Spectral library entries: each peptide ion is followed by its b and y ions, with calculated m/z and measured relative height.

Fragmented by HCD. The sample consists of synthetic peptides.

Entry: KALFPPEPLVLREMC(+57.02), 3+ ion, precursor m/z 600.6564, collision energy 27
179.048 30 <y1>
279.176 14 <b5++>
310.089 4 <y2>
313.223 3 <b3>
327.702 8 <b6++>
392.224 8 <b7++>
404.196 5 <y6++>
440.750 19 <b8++>
460.292 48 <b4>
497.292 7 <b9++>
509.265 100 <y8++>
546.826 5 <b10++>
557.345 28 <b5>
595.233 20 <y4>
622.312 2 <y10++>
670.839 20 <y11++>
681.419 5 <b12++>
708.317 60 <y5>
745.940 9 <b13++>
783.440 86 <b7>
807.385 70 <y6>
811.460 20 <b14++>
880.493 1 <b8>
920.469 17 <y7>
993.577 16 <b9>
1017.522 41 <y8>
1092.645 3 <b10>
1146.565 2 <y9>
1243.617 1 <y10>

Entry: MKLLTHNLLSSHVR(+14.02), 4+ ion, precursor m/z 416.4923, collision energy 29
189.135 24 <y1>
213.135 15 <y3++>
256.651 6 <y4++>
260.143 11 <b2>
288.203 23 <y2>
300.167 11 <y5++>
356.709 10 <y6++>
359.537 14 <y9+++>
393.219 29 <y10+++>
413.251 5 <y7++>
425.262 24 <y3>
430.914 16 <y11+++>
468.609 31 <y12+++>
470.272 13 <y8++>
511.307 13 <y13+++>
512.294 26 <y4>
538.802 28 <y9++>
576.334 3 <b10++>
589.325 44 <y10++>
599.326 100 <y5>
645.867 21 <y11++>
702.410 6 <y12++>
712.410 52 <y6>
825.494 16 <y7>
939.537 25 <y8>

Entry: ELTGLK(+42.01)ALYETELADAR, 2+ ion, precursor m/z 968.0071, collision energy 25
175.119 3 <y1>
243.134 4 <b2>
246.156 27 <y2>
344.182 3 <b3>
361.183 19 <y3>
401.203 11 <b4>
432.220 19 <y4>
514.287 16 <b5>
545.304 12 <y5>
674.347 12 <y6>
684.393 26 <b6>
711.367 8 <y12++>
755.430 29 <b7>
775.394 30 <y7>
846.944 20 <y15++>
868.514 22 <b8>
904.437 47 <y8>
1031.577 9 <b9>
1067.500 100 <y9>
1160.620 4 <b10>
1180.584 68 <y10>
1251.622 96 <y11>
1421.727 47 <y12>
1591.833 8 <y14>
1692.880 3 <y15>

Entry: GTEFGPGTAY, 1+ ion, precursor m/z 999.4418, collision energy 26
288.119 3 <b3>
354.166 2 <y3>
435.187 2 <b4>
492.209 4 <b5>
508.240 100 <y5>
565.262 64 <y6>
589.262 4 <b6>
646.283 6 <b7>
712.330 23 <y7>
747.331 18 <b8>
818.368 19 <b9>
841.373 3 <y8>

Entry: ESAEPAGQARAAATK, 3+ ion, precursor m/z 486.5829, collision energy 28
147.113 1 <y1>
217.082 1 <b2>
248.160 1 <y2>
288.119 2 <b3>
437.249 5 <y9++>
472.767 5 <y10++>
521.294 100 <y11++>
585.815 5 <y12++>
621.333 7 <y13++>
664.849 2 <y14++>

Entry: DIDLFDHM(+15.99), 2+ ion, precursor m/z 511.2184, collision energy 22
166.053 17 <y1>
229.118 87 <b2>
303.112 12 <y2>
344.145 64 <b3>
418.139 22 <y3>
457.229 16 <b4>
565.208 49 <y4>
604.298 4 <b5>
678.292 21 <y5>
793.319 100 <y6>

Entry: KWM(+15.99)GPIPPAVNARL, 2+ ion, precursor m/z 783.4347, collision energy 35
288.203 1 <y2>
315.182 6 <b2>
359.240 4 <y3>
370.724 2 <y7++>
419.251 15 <y8++>
462.217 6 <b3>
473.283 3 <y4>
519.238 2 <b4>
572.352 2 <y5>
643.389 2 <y6>
717.887 1 <b13++>
719.387 1 <y13++>
729.375 7 <b6>
740.441 14 <y7>
837.494 100 <y8>
950.578 4 <y9>
1047.631 22 <y10>
1104.652 44 <y11>
1251.688 6 <y12>

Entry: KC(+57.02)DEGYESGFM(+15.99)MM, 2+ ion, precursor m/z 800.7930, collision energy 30
150.058 44 <y1>
281.099 100 <y2>
289.133 8 <b2>
377.147 20 <b6++>
404.160 22 <b3>
428.134 57 <y3>
533.202 23 <b4>
587.229 28 <b10++>
590.224 23 <b5>
660.747 24 <b11++>
719.256 9 <y6>
753.287 43 <b6>
882.330 49 <b7>
969.362 23 <b8>
1026.383 92 <b9>
1173.452 77 <b10>
1320.487 40 <b11>

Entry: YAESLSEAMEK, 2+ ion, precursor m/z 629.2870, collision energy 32
147.113 13 <y1>
235.108 100 <b2>
276.155 16 <y2>
364.150 14 <b3>
404.199 1 <y7++>
407.196 23 <y3>
451.182 6 <b4>
478.233 36 <y4>
607.276 18 <y5>
694.308 69 <y6>
807.392 28 <y7>
894.424 60 <y8>
1023.466 68 <y9>
1094.503 35 <y10>

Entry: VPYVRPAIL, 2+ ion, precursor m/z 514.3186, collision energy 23
132.102 3 <y1>
197.128 7 <b2>
360.192 2 <b3>
413.276 2 <y4>
416.258 2 <y7++>
448.771 8 <b8++>
464.784 100 <y8++>
569.377 3 <y5>
615.361 2 <b5>
668.445 5 <y6>
831.509 14 <y7>
896.535 2 <b8>
928.561 6 <y8>

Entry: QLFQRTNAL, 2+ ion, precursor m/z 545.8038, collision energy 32
132.102 13 <y1>
203.139 10 <y2>
242.150 9 <b2>
389.218 5 <b3>
444.738 1 <b7++>
480.257 11 <b8++>
574.331 16 <y5>
673.378 1 <b5>
702.389 27 <y6>
774.426 3 <b6>
849.458 100 <y7>
888.469 3 <b7>
959.506 2 <b8>
962.542 12 <y8>

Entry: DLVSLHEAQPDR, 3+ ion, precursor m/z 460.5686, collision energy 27
175.119 11 <y1>
194.103 2 <y3++>
229.118 34 <b2>
328.187 2 <b3>
387.199 22 <y3>
426.702 60 <y7++>
483.244 15 <y8++>
515.257 6 <y4>
526.760 55 <y9++>
576.294 100 <y10++>
586.294 20 <y5>
715.337 28 <y6>
852.396 11 <y7>
965.480 2 <y8>

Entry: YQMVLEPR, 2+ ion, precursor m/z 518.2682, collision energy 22
272.172 15 <y2>
292.129 72 <b2>
401.214 10 <y3>
423.170 15 <b3>
436.737 6 <y7++>
514.298 27 <y4>
522.238 8 <b4>
613.367 28 <y5>
635.322 2 <b5>
744.407 100 <y6>
764.365 3 <b6>
872.466 2 <y7>

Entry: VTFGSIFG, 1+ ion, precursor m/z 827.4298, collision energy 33
201.123 75 <b2>
223.108 100 <y2>
336.192 15 <y3>
348.192 23 <b3>
405.213 92 <b4>
492.245 38 <b5>
605.329 25 <b6>